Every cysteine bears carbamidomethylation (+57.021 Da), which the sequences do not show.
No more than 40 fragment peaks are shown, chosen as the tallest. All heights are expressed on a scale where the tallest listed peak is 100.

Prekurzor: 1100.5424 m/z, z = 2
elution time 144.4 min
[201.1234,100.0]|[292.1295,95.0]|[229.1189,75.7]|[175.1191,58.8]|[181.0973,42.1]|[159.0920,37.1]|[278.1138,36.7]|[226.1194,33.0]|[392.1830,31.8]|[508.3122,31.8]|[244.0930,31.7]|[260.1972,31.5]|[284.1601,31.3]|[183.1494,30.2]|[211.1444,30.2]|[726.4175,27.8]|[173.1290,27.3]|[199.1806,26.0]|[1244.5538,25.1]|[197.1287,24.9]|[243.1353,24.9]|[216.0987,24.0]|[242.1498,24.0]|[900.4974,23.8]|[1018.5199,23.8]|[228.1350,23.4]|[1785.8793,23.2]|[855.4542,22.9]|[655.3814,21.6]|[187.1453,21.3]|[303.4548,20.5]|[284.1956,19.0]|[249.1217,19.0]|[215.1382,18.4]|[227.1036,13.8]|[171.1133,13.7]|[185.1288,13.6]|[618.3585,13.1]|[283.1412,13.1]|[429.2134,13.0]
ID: TVTIWELINSEYFTAEQR (60%)
Neutral mass: 2199.070 Da
Annotation:
| m/z | ion |
|---|---|
| 201.1234 | b2 |
| 175.1191 | y1 |
| 159.0920 | immonium W |
| 284.1601 | b3-H2O |
| 173.1290 | a2 |
| 1244.5538 | y10 |
| 1785.8793 | y14 |
| 429.2134 | internal IWE |

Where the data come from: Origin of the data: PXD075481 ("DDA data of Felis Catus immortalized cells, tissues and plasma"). Source species: Felis catus. Experimental condition: material: brain tissue; health: healthy. For digestion, trypsin was used. Recorded with HCD fragmentation (instrument: Q Exactive HF).